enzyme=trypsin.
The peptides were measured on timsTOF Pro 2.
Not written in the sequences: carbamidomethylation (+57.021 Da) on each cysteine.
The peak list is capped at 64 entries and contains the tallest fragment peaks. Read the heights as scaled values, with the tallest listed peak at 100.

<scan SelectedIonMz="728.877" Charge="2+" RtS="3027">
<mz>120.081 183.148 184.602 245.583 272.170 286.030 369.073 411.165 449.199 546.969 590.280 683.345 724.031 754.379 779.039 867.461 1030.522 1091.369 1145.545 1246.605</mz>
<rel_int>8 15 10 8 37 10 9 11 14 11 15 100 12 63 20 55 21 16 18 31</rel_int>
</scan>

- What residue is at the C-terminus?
  Arginine, symbol R.

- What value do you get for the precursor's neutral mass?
  1455.739 Da [(m/z − 1.00728) × 2].

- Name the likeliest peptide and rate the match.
  LPTDYLAPNAEPR
Match probability: 99%
Could also be: n/a

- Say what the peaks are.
  683.345 y6 | 754.379 y7 | 867.461 y8 | 272.170 y2 | 1246.605 y11 | 1030.522 y9 | 1145.545 y10 | 183.148 a2 | 590.280 b5

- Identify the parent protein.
  Uncharacterized protein (GSPATT00001132001, A0CVW3), residues 161 to 173 (shared; other genes: 1).

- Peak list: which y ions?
  y2, y6, y7, y8, y9, y10 and y11.

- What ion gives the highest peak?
  m/z 683.345 is due to y6, that is, the last 6 residues (PNAEPR), charge 1+.

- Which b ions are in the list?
  b5.